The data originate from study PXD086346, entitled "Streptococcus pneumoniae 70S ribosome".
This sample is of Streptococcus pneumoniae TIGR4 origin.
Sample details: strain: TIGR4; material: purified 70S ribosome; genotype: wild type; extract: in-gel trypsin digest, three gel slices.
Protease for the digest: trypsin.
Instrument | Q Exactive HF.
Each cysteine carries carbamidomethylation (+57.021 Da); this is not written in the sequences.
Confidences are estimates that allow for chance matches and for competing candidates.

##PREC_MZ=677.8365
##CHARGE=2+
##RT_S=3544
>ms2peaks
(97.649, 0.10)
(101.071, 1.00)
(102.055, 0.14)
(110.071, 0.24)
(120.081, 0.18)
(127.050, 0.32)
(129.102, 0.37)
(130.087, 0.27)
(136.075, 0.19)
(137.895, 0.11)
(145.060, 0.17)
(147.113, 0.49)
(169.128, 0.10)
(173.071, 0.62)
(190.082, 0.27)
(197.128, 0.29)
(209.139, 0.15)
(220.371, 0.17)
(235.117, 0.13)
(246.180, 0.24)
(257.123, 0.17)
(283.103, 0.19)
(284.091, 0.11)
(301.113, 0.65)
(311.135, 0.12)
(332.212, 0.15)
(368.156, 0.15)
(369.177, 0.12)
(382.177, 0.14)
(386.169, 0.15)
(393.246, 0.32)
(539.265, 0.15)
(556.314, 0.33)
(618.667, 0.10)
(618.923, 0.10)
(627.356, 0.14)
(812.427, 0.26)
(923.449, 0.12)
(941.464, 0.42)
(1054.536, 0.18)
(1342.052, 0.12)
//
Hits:
1. GDQIENAAYFVK, toss-up, 50%
2. GDQLENAAYFVK, toss-up, 50%
The I/L forms fit the peaks equally well.
Assignments for the first candidate: y1 (147.113); y2 (246.180); y3 (393.246); y4 (556.314); y5 (627.356); y7 (812.427); y8 (941.464); y9 (1054.536); b3 (301.113); y1-H2O (129.102); y1-NH3 (130.087); y8-H2O (923.449); b3-H2O (283.103); b3-NH3 (284.091); a2 (145.060); int(NAA) (257.123); int(AYF) (382.177); immonium Q (101.071); immonium E (102.055); immonium F (120.081); immonium Y (136.075)